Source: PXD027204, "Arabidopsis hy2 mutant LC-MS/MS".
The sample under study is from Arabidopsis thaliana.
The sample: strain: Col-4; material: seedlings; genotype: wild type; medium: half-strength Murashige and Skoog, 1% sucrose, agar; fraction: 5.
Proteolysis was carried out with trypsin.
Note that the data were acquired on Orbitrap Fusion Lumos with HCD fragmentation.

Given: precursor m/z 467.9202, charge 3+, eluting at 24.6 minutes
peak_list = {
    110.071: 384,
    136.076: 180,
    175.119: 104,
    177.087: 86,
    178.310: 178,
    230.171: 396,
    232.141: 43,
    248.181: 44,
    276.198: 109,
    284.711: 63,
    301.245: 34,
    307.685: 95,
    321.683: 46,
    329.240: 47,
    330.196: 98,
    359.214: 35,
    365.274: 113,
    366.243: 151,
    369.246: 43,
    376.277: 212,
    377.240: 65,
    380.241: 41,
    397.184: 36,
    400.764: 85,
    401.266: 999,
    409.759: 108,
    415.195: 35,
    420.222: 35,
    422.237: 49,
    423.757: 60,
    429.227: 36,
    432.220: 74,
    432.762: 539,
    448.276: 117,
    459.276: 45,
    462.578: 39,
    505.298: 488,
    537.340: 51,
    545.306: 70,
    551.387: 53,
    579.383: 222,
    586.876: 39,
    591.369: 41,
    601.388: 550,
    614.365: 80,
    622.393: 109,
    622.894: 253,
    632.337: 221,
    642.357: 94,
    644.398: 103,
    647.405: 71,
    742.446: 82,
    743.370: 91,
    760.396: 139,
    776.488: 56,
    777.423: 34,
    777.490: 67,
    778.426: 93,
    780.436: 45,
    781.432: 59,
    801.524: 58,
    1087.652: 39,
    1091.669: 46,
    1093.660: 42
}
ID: [TMT6plex]-FAGHQSLQER
Est. probability: 0.99
Other contenders: none
Modified residues: a TMT 6/10/11-plex tag on the N-terminus; Chemical formula: C58[13C]4H97N18[15N]O18; Theoretical neutral mass: 1400.7364 Da; Matched intensity: 30%
Peaks accounted for: 110.071 imm H, 175.119 y1, 230.171 tag ion, 321.683 b4(2+), 377.240 b1, 415.195 y3-NH3, 420.222 b6-H2O(2+), 429.227 b6(2+), 432.220 y3, 448.276 b2, 505.298 b3, 545.306 y4, 614.365 a4, 632.337 y5, 642.357 b4, 743.370 y6-NH3, 760.396 y6